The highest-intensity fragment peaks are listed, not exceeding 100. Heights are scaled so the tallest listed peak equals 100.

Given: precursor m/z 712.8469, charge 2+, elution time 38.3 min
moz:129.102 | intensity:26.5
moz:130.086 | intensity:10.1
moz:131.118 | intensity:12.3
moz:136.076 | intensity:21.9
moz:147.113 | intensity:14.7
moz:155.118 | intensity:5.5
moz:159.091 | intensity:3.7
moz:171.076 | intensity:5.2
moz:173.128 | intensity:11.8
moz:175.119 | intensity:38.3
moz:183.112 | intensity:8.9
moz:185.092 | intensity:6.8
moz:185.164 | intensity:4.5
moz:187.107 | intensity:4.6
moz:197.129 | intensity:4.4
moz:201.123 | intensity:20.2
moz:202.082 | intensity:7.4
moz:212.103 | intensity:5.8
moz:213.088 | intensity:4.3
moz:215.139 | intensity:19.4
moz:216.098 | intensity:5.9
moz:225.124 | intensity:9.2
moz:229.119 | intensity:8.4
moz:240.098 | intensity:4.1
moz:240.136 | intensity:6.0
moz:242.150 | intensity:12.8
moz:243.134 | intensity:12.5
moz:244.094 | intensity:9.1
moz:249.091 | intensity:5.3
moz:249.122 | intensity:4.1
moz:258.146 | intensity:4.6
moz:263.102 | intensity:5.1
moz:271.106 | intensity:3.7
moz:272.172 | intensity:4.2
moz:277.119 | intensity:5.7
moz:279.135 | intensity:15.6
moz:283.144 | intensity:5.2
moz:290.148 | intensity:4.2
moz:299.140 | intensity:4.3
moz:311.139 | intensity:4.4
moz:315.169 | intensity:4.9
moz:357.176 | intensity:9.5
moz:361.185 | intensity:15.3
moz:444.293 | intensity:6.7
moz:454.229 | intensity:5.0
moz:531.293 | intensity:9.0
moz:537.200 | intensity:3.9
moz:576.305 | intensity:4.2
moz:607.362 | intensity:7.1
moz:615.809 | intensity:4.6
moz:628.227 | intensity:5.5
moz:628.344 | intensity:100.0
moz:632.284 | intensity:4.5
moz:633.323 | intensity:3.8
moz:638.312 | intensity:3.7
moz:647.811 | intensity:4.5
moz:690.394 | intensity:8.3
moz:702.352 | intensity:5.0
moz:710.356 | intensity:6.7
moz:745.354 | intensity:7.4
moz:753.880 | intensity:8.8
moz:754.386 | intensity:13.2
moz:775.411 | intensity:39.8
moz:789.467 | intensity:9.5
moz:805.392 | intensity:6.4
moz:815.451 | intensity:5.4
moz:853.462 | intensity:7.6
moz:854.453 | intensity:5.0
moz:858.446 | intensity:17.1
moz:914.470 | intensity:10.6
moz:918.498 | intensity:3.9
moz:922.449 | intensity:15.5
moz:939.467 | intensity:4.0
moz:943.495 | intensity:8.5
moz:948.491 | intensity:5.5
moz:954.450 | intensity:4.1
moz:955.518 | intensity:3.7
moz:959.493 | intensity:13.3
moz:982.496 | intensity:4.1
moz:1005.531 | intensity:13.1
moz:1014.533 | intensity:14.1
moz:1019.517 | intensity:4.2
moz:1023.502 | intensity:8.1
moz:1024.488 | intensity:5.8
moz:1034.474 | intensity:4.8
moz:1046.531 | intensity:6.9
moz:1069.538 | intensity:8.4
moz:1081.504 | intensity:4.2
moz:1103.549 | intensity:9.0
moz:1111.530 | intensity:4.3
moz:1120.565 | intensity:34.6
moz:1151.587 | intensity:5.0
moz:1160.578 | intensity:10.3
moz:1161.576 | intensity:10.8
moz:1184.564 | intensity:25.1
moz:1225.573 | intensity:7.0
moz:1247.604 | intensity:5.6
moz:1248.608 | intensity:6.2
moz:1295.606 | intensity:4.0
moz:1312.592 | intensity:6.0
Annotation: 628.344 (y6); 175.119 (y1); 136.076 (immonium Y); 201.123 (b2); 922.449 (y8); 361.185 (y3); 242.150 (internal-GIA); 173.128 (a2); 357.176 (internal-GIAD); 531.293 (y5); 183.112 (b2-H2O); 1023.502 (y9); 202.082 (internal-SGG); 240.136 (b3-H2O); 454.229 (internal-PGIAD); 315.169 (b4); 258.146 (b3); 290.148 (y2)
Suggested sequence: LSGGSTMYPGIADR
Confidence: 99%
Elemental formula: C60H97N17O21S
Precursor mass error: +1.9 ppm
Cleavages seen: 10 of 13
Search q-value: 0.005
Cleavage: one end was not made by the enzyme
Order not shown by the fragments: L1-S2, M7-Y8, G10-I11

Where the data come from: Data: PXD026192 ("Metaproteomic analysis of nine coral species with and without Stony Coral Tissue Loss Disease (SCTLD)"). Experimental condition: organism: Pseudodiploria clivosa; material: coral nubbin (tissue with skeleton). The digestion used trypsin. Acquisition was done on Orbitrap Fusion Lumos.